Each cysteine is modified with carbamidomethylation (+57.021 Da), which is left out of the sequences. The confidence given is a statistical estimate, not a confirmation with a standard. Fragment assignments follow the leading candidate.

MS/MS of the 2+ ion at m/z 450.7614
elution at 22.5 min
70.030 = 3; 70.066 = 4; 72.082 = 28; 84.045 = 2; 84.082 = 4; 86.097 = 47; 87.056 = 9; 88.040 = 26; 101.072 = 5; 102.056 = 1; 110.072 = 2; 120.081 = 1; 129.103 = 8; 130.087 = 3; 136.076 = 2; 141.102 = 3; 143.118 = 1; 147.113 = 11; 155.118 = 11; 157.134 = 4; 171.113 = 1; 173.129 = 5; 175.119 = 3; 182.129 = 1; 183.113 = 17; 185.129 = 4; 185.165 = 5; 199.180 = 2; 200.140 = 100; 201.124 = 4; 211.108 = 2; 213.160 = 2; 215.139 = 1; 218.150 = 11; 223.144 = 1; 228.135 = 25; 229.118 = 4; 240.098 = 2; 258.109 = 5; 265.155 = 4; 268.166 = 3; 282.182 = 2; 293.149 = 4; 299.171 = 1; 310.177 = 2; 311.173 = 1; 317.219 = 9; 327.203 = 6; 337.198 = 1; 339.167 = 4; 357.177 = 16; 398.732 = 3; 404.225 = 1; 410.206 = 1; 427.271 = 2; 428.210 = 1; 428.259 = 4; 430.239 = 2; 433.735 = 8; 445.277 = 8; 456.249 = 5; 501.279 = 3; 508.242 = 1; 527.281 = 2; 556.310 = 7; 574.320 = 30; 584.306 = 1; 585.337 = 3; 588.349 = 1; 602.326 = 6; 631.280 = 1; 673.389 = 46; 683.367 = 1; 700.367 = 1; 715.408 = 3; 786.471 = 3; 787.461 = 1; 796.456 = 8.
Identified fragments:
147.113 y1 +K
218.150 y2 +A
317.219 y3 +V
445.277 y4 +Q
223.144 y4^2
574.320 y5 +E
673.389 y6 +V
337.198 y6^2
786.471 y7 +L
228.135 b2 +NL
327.203 b3 +V
456.249 b4 +E
584.306 b5 +Q
683.367 b6 +V
129.103 y1-H2O
130.087 y1-NH3
201.124 y2-NH3
427.271 y4-H2O
556.310 y5-H2O
211.108 b2-NH3
310.177 b3-NH3
87.056 a1
200.140 a2
143.118 int VA-CO
171.113 int VA
185.165 int LV-CO
213.160 int LV
229.118 int VE
240.098 int EQ-H2O
258.109 int EQ
299.171 int QVA
339.167 int VEQ-H2O
357.177 int VEQ
428.210 int EQVA
72.082 imm(V)
84.045 imm(E-H2O)
84.082 imm(K-NH3)
86.097 imm(L/I)
101.072 imm(Q)
102.056 imm(E)
Suggested sequence: NLVEQVAK
Match confidence: high
Elemental formula: C39H69N11O13
Cleavages seen: 7 of 7
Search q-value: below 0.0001
Source protein: Malate dehydrogenase (mdh, Q7MYW9)
Protein's organism: Photorhabdus laumondii
Measured neutral mass: 899.508 Da
Residues whose order the peaks leave open: none

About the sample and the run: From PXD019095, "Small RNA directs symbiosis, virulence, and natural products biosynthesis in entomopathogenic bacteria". Source species: Photorhabdus laumondii. For digestion, trypsin was used. The instrument used was Q Exactive.